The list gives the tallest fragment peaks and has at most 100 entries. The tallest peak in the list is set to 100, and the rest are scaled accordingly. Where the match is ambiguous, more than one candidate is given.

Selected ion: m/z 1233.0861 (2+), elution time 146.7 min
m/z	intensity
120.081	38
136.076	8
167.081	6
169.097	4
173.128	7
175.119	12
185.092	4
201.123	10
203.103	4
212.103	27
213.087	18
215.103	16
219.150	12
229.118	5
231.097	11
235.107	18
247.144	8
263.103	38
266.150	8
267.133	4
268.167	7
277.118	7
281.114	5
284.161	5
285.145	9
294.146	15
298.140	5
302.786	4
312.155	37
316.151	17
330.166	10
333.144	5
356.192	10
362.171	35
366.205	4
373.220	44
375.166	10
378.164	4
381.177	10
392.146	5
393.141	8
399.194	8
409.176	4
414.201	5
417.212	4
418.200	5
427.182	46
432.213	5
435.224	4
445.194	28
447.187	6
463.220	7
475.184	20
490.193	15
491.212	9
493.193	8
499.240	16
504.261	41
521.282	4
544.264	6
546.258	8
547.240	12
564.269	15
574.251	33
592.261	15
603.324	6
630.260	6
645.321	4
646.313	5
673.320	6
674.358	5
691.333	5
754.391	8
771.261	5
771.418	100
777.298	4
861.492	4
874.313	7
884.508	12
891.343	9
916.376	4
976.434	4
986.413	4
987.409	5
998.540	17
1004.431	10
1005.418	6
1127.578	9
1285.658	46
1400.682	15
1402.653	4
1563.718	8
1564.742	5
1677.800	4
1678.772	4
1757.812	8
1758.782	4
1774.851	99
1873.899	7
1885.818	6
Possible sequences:
1) ETVDFVPNYDGTENIPAVMPTR	near certain
Modified residues: none
Molecular formula: C108H165N27O37S
Monoisotopic mass: 2464.1580 Da
Precursor error: -0.2 ppm
Backbone bonds with an ion: 18 of 21
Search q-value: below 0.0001
Order taken from the database: E1-T2, G11-T12, P20-T21
Matched peaks:
771.418 y7
1774.851 y16
1285.658 y12
427.182 b4-H2O
373.220 y3
504.261 y4
120.081 imm. F
263.103 int(DF)
312.155 b3-H2O
362.171 int(VDF)
574.251 b5-H2O
445.194 b4
212.103 int(PN)
213.087 b2-H2O
235.107 int(DF-CO)
316.151 int(TVD)
998.540 y9
215.103 int(VD)
564.269 a5
490.193 int(PNYD)
592.261 b5
1400.682 y13
175.119 y1
219.150 int(FV-CO)
884.508 y8
231.097 b2
356.192 y3-NH3
330.166 b3
375.166 int(PNY)
201.123 int(TV)
1127.578 y10
247.144 int(FV)
1563.718 y14
1757.812 y16-NH3
754.391 y7-NH3
136.076 imm. Y
393.141 int(NYD)
268.167 int(PAV)
463.220 int(TVDF)
1873.899 y17
173.128 int(TV-CO)
673.320 b6-H2O
603.324 y5
298.140 int(TVD-H2O)
691.333 b6
674.358 y6
169.097 int(PA)
203.103 a2
1677.800 y15

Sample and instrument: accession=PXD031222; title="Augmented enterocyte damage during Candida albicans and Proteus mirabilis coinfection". Organisms in this study: Candida albicans and Proteus mirabilis HI4320. Sample details: strain: HI4320; medium: KBM cell culture medium; treatment: none (unconditioned medium); time: 5 h. Proteins were subjected to digestion with trypsin. The mass spectrometer was Q Exactive HF.